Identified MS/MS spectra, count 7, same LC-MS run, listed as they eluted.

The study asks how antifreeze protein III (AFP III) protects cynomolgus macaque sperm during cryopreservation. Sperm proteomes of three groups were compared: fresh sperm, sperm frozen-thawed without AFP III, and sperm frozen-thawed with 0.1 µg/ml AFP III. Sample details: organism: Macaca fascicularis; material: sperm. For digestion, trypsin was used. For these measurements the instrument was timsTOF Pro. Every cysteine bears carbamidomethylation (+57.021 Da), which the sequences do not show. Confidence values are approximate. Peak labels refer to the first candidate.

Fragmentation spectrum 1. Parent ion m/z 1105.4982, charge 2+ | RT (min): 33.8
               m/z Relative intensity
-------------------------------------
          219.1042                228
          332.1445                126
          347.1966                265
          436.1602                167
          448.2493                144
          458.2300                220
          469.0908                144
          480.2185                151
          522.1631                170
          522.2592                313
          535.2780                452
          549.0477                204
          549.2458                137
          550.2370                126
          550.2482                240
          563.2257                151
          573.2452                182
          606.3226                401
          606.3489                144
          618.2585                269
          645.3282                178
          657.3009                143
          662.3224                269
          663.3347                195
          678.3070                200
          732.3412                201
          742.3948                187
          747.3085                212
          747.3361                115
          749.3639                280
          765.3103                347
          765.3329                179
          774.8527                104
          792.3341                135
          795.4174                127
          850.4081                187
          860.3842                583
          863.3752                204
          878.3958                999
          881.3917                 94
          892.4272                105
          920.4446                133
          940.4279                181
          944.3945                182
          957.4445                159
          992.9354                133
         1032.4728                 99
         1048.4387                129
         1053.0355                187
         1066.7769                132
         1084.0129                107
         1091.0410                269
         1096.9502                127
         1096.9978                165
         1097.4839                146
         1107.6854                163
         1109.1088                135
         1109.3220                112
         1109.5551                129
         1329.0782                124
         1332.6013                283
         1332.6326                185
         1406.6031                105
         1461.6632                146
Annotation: b8 (878.3958) | b8-H2O (860.3842) | y5 (535.2780) | y6 (606.3226) | y15 (1332.6013) | b7 (749.3639) | b6 (662.3224) | y3 (347.1966) | a8 (850.4081) | y20++ (940.4279) | int(GCFA) (436.1602) | precursor-NH3++ (1096.9978) | b9-H2O (957.4445) | y16 (1461.6632) | y4 (448.2493) | b5 (549.2458) | y10 (920.4446) | y17++ (774.8527) | b10 (1032.4728)
Best hit: IGCFALSEPGNGSDAGAASTTAR
How sure: 90%
Formula: C90H144N28O35S
Bonds covered: 11 of 22

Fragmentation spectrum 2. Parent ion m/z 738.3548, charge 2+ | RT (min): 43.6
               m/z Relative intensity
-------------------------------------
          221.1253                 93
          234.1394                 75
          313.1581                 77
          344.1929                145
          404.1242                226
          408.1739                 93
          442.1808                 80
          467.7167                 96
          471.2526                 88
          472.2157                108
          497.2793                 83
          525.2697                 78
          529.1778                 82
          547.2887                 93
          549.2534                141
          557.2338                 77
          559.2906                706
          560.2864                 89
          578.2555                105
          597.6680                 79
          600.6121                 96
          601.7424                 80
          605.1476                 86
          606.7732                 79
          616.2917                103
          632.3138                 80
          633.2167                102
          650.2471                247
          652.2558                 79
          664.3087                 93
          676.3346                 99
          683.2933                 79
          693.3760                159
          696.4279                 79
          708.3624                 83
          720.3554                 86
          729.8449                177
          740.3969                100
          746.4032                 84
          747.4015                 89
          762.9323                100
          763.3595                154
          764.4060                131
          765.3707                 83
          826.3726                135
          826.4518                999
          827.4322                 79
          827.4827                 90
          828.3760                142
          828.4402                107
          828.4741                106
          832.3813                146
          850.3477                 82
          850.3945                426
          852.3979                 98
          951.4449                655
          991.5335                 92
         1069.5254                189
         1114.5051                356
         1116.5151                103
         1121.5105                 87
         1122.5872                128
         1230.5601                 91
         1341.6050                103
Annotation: y8 (951.4449) | y7 (850.3945) | y9 (1114.5051) | precursor-NH3++ (729.8449) | y6 (763.3595) | y7-H2O (832.3813) | b3-H2O (344.1929) | y5 (676.3346) | y8-NH3++ (467.7167) | y4 (547.2887) | a2 (221.1253) | b4 (525.2697)
Best hit: FTIYTSSELQMR
How sure: 90%
Formula: C65H102N16O21S
Bonds covered: 6 of 11

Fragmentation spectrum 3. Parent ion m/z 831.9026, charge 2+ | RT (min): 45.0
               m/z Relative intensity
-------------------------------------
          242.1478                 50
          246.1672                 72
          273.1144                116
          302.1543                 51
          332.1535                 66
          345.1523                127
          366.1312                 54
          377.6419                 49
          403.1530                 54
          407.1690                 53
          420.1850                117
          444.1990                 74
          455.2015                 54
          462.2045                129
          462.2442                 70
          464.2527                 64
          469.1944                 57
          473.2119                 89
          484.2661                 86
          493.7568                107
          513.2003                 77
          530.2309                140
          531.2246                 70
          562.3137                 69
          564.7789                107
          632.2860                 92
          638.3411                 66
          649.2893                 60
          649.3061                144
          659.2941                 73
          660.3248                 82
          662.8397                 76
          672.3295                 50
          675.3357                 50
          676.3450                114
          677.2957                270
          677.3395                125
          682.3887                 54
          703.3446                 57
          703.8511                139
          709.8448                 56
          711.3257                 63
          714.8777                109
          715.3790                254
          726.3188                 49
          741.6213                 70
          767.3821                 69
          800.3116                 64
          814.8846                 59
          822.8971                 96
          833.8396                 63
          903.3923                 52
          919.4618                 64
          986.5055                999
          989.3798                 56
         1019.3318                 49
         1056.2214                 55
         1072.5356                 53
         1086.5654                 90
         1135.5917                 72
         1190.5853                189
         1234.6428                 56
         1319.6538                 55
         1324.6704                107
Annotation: y10 (986.5055) | b6 (677.2957) | y12 (1190.5853) | a6 (649.3061) | b5 (530.2309) | b3 (345.1523) | int(SQGF) (420.1850) | int(SQG) (273.1144) | y6 (676.3450) | y10++ (493.7568) | precursor-H2O++ (822.8971) | b4 (473.2119) | b5-NH3 (513.2003) | y14++ (703.3446) | b4-H2O (455.2015)
Best hit: AWSQGFPGGVDVSEVK
How sure: 90%
Formula: C75H111N19O24
Bonds covered: 6 of 15

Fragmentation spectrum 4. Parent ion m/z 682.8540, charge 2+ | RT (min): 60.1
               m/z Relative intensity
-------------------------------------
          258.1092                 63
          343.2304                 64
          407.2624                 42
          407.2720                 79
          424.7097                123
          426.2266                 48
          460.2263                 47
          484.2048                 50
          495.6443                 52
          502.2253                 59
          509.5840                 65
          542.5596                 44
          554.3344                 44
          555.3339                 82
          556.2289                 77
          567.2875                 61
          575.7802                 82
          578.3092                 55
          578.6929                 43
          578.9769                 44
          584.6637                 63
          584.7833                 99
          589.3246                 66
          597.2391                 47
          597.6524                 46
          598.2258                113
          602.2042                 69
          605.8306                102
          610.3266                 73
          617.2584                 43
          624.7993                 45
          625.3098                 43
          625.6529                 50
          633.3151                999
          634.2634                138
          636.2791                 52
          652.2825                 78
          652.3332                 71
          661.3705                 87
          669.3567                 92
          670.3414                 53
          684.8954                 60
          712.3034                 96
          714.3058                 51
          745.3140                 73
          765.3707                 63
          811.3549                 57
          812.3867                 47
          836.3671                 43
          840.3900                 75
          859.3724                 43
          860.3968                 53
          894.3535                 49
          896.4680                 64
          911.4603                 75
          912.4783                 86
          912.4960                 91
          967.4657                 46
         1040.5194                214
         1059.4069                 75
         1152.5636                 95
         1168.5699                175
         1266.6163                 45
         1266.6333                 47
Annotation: y10++ (633.3151) | y8 (1040.5194) | y9 (1168.5699) | y9++ (584.7833) | y5 (669.3567) | y9-H2O++ (575.7802) | y5-NH3 (652.3332) | y10-NH3++ (624.7993) | y4 (554.3344) | y3 (407.2624)
Best hit: VPQEELDFFLK
How sure: 99%
Formula: C65H97N13O19
Bonds covered: 6 of 10

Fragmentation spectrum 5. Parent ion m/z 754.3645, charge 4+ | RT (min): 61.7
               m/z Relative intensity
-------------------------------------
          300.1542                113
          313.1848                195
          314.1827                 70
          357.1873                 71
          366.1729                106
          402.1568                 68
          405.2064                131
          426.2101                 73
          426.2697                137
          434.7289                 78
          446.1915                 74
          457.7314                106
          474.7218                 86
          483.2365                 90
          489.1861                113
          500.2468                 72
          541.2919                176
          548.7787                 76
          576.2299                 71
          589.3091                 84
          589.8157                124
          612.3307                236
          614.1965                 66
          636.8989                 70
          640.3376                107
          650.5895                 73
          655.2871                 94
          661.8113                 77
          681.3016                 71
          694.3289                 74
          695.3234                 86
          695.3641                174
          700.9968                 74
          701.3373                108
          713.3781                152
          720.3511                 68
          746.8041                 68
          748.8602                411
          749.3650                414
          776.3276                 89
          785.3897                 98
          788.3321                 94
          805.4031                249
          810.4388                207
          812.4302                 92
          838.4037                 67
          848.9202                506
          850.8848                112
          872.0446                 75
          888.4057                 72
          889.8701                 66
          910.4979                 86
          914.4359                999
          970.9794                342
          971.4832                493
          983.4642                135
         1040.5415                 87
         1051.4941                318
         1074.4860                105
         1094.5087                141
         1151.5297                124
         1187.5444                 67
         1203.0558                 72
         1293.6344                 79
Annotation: y16++ (914.4359) | y15++ (848.9202) | y17++ iso1 (971.4832) | y13++ iso1 (749.3650) | y13++ (748.8602) | y17++ (970.9794) | y14++ (805.4031) | b6 (612.3307) | y7 (810.4388) | b3 (313.1848) | b5 (541.2919) | b7-H2O (695.3641) | b7 (713.3781) | y19++ (1094.5087) | b4 (426.2697) | int(SIGF) (405.2064) | y20++ (1151.5297) | int(AID) (300.1542) | y18+++ iso1 (701.3373) | y5 (640.3376) | int(HVE) (366.1729) | b10 (1074.4860) | y9 (1040.5415) | y10++ (589.3091) | y18+++ (700.9968) | int(DATN) (402.1568) | y12++ (720.3511) | b11 (1187.5444)
Best hit: IQAIDATNSCIMSIGFDHMVGLQHVEK
How sure: 99%
Formula: C129H208N36O41S3
Bonds covered: 17 of 26

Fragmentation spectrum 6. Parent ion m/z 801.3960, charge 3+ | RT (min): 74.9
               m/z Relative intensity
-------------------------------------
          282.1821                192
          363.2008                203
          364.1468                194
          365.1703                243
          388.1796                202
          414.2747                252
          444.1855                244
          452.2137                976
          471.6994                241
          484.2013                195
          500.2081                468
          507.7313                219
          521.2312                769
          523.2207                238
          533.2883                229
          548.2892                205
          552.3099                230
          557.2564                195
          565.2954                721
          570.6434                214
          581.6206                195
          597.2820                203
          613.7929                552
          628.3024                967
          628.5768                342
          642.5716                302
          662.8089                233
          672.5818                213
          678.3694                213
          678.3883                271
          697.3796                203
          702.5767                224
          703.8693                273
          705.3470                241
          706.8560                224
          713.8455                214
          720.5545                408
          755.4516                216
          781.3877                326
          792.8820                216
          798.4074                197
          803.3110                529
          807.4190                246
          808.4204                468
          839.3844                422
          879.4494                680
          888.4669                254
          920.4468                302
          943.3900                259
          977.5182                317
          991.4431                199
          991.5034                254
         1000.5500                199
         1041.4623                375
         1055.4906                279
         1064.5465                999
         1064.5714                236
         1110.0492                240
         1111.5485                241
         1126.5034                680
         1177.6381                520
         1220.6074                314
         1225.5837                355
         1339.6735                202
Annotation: y4 (452.2137) | b7 (628.3024) | y5 (565.2954) | y17-NH3++ (879.4494) | b12 (1126.5034) | y11 (1177.6381) | b13 (1225.5837) | y9 (977.5182) | y6 (678.3883) | y7 (807.4190) | int(PASGM) (444.1855) | y10 (1064.5714) | b3 (282.1821)
Best hit: LAPASGMPTGENVISVAELISAM(ox)K
How sure: 90%
Formula: C103H176N26O35S2
Bonds covered: 10 of 23

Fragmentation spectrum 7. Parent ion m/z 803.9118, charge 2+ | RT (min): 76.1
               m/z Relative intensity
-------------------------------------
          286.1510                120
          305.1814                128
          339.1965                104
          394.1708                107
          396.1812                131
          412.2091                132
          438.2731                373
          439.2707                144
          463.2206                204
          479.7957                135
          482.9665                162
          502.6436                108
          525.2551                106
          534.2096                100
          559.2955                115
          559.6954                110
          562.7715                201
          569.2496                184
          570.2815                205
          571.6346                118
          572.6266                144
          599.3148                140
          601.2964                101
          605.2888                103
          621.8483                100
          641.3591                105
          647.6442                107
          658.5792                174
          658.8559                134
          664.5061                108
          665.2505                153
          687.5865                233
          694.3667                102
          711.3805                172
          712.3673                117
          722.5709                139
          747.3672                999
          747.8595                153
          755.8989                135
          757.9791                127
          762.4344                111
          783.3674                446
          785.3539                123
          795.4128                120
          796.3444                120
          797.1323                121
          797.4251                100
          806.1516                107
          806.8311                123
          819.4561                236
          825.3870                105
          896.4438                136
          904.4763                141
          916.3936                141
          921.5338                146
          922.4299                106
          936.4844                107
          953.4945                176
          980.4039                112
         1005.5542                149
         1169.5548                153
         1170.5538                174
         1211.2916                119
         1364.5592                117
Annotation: y13++ (747.3672) | y6 (783.3674) | b5 (438.2731) | b9 (953.4945) | y9 iso1 (1170.5538) | b7 (711.3805) | y9 (1169.5548) | y7 (896.4438) | precursor-NH3++ (795.4128) | y3 (394.1708) | b4 (339.1965)
Best hit: LPAGVSWLEFICSK
How sure: 99%
Formula: C75H115N17O20S
Bonds covered: 7 of 13